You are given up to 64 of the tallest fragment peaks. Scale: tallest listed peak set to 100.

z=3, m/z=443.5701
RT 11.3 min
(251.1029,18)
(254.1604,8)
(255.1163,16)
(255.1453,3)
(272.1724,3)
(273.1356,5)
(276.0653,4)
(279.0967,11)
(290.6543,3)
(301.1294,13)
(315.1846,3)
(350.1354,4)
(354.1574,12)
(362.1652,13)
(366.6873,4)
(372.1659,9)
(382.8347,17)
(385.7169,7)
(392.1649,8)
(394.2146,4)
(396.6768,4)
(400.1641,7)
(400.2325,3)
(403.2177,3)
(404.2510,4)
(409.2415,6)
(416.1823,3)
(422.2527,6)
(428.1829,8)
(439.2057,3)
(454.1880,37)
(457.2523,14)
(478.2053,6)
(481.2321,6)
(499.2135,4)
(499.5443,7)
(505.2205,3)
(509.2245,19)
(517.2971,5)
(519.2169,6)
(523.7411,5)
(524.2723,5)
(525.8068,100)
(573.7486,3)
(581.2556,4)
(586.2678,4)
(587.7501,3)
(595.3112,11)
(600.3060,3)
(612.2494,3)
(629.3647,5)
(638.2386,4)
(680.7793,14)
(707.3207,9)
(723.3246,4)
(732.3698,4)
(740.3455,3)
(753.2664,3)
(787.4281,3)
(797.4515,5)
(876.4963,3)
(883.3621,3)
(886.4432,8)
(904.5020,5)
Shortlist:
#1 YDPRPAPQASVK [very likely]
Modified residues: none
Calculated monoisotopic mass: 1327.6884 Da
Mass error: +0.0 ppm
Share of listed intensity explained: 30%
Source protein: Uncharacterized protein (MXAN_2087, Q1DAK7)
Position in protein: 153-164
Annotation:
- y10++, 525.8068
- a2+, 251.1029
- b2+, 279.0967
- internal-PRPA, 422.2527
- y8+, 797.4515
- y6+, 629.3647
- y10-NH3++, 517.2971
- y4+, 404.2510
- y6++, 315.1846

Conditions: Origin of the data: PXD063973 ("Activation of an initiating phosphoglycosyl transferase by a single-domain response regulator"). This one is from Myxococcus xanthus DK 1622. Sample conditions: strain: DK1622 background; material: cells. The digestion used trypsin. Acquisition details: instrument Orbitrap Exploris 480, fragmentation HCD.